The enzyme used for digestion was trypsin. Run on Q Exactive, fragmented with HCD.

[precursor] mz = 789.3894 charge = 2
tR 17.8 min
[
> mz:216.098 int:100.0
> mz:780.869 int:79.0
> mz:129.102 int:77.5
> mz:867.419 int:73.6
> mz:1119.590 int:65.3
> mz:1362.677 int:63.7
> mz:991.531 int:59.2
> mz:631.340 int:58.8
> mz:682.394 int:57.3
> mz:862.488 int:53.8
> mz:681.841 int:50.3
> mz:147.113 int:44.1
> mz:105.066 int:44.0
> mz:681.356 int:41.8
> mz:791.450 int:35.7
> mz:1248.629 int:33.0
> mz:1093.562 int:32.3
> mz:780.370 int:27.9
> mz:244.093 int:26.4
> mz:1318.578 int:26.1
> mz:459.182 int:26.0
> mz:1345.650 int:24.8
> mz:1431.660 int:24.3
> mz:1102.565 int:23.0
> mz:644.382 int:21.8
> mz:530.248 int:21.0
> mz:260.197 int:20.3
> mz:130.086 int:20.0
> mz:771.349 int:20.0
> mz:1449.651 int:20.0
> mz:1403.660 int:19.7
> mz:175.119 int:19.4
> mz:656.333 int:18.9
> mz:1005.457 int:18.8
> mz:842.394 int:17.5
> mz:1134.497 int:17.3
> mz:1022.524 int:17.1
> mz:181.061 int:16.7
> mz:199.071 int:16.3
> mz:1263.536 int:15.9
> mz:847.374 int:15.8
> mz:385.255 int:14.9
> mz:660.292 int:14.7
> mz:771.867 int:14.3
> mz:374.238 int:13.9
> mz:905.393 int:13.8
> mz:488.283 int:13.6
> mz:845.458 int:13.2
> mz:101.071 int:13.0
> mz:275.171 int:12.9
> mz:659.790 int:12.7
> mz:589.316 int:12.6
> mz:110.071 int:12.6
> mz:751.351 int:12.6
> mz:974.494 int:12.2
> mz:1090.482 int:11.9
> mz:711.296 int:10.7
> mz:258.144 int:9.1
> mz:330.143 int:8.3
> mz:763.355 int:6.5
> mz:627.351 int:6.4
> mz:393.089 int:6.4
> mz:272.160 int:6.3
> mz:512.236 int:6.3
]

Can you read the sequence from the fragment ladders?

For precursor m/z 789.3894 and charge 2+: neutral mass 1576.764 Da.

From the C-terminus, the y series, with water plus one proton (19.018) as its origin:
y1 147.113: +128.095 = K
y2 260.197: +113.084 = L/I
y3 374.238: +114.041 = N
y4 488.283: +114.045 = N
y5 644.382: +156.099 = R
y6 791.450: +147.068 = F
y7 862.488: +71.038 = A
y8 991.531: +129.043 = E
y9 1119.590: +128.059 = Q
y10 1248.629: +129.039 = E
y11 1362.677: +114.048 = N
Gap between the last y ion and the whole peptide (MH+): 215.09 = a gap (could be N + T, or Q + S, in either order)

b series, N-terminal end first, starting from the mass of a proton (1.007):
b2 216.098: +215.091 = a gap (could be N + T, or Q + S, in either order)
b3 330.143: +114.045 = N
b4 459.182: +129.039 = E
b(n) 1090.482: +631.300 = residues left unassigned
b(n) 1318.578: +228.096 = a gap (could be D + L/I, or E + V, or M + P, or N + N, in either order)
b(n) 1431.660: +113.082 = L/I
From the last b ion up to MH+ less water: 128.10 = K

These steps get as far as (215.091 Da)NEQEAFRNNLK, leaving the gaps open. Any L could be I.

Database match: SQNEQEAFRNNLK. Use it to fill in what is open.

SQ accounts for the 215.091 gap (calc. 215.091).
Whole peptide: calculated 1576.759 Da, measured 1576.764.

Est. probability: 0.99
Fragment annotation:
* 101.071 = Imm-Q
* 129.102 = y1-H2O
* 130.086 = y1-NH3
* 147.113 = y1
* 199.071 = b2-NH3
* 216.098 = b2
* 244.093 = int(NE)
* 260.197 = y2
* 330.143 = b3
* 374.238 = y3
* 459.182 = b4
* 488.283 = y4
* 627.351 = y5-NH3
* 644.382 = y5
* 659.790 = b11²⁺
* 660.292 = b11²⁺ iso1
* 681.841 = y11²⁺
* 780.869 = prec-NH3²⁺
* 791.450 = y6
* 845.458 = y7-NH3
* 862.488 = y7
* 991.531 = y8
* 1090.482 = b9
* 1102.565 = y9-NH3
* 1119.590 = y9
* 1248.629 = y10
* 1318.578 = b11
* 1345.650 = y11-NH3
* 1362.677 = y11
* 1403.660 = a12
* 1431.660 = b12